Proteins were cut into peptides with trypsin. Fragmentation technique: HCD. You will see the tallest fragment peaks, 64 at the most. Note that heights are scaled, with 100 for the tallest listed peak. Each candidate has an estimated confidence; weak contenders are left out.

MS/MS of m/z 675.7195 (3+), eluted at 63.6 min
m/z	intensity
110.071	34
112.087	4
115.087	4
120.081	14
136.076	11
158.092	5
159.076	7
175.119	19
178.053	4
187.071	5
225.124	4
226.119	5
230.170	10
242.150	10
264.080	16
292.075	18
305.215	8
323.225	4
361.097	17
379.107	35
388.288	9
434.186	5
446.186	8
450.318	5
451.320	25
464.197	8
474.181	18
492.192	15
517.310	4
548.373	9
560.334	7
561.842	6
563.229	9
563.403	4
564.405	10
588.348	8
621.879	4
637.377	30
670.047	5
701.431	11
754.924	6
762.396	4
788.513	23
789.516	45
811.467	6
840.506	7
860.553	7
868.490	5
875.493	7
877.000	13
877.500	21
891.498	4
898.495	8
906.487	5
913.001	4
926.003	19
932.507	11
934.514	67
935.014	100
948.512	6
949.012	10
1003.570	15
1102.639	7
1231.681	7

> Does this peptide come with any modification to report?
Yes. The peptide carries the following: a TMTpro tag on K5.

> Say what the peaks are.
y1 175.119, y4 517.310, y5 588.348, y6 701.431, y9^2 560.334, y14^3 637.377, b2 187.071, b6 906.487, b11^2 754.924, b12^2 811.467, b13^2 875.493, y1-17 158.092, y7-17 840.506, y8-17 1003.570, y9-17 1102.639, y10-17 1231.681, a2 159.076, precursor-17^3 670.047, immonium R-17 112.087, immonium Y 136.076, cleaved tag 305.215

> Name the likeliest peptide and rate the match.
DATGK[+304.2071]EVYRLALQTR
Posterior probability: 99%
Competing matches: n/a